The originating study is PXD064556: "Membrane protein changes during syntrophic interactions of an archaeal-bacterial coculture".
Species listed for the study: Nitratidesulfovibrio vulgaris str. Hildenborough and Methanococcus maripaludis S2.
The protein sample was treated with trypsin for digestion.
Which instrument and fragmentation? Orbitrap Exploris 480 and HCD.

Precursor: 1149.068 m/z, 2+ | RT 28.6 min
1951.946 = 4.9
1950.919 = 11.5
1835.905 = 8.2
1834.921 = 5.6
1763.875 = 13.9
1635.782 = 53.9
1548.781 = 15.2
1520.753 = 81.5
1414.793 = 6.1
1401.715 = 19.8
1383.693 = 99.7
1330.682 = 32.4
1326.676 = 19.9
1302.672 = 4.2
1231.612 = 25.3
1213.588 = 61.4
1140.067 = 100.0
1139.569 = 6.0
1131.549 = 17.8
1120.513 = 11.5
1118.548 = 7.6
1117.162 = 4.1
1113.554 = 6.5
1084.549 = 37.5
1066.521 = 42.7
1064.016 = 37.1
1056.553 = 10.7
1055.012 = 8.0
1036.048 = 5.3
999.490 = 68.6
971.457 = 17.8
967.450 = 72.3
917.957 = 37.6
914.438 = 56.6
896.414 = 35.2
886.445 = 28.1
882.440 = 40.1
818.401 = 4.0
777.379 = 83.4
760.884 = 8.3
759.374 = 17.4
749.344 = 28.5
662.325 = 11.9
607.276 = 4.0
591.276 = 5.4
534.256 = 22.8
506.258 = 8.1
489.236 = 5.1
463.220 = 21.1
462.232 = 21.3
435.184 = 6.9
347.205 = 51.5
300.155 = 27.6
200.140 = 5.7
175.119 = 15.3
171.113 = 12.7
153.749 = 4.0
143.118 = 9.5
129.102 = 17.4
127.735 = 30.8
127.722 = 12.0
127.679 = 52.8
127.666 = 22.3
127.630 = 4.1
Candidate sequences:
1) AVEYAKDHGLFVAFSAEDATR, 0.99
Source protein: 2-oxosuberate synthase, first step (aksA, Q6M0W5)
Organism: Methanococcus maripaludis
Measured neutral mass: 2296.121 Da
Order not shown by the fragments: S15-A16, A19-T20
Identified fragments: 175.119: y1 | 347.205: y3 | 462.232: y4 | 591.276: y5 | 749.344: y7 | 896.414: y8 | 967.450: y9 | 1066.521: y10 | 1213.588: y11 | 1326.676: y12 | 1383.693: y13 | 1520.753: y14 | 760.884: y14^2+ | 1635.782: y15 | 1763.875: y16 | 882.440: y16^2+ | 1834.921: y17 | 917.957: y17^2+ | 999.490: y18^2+ | 1064.016: y19^2+ | 1113.554: y20^2+ | 171.113: b2 | 300.155: b3 | 463.220: b4 | 534.256: b5 | 777.379: b7 | 914.438: b8 | 971.457: b9 | 1084.549: b10 | 1231.612: b11 | 1330.682: b12 | 1401.715: b13 | 1548.781: b14 | 1835.905: b17 | 1950.919: b18 | 1055.012: y19-H2O^2+ | 759.374: b7-H2O | 143.118: a2 | 506.258: a5 | 886.445: a8 | 1056.553: a10 | 1140.067: parent-H2O^2+ | 200.140: int(AK)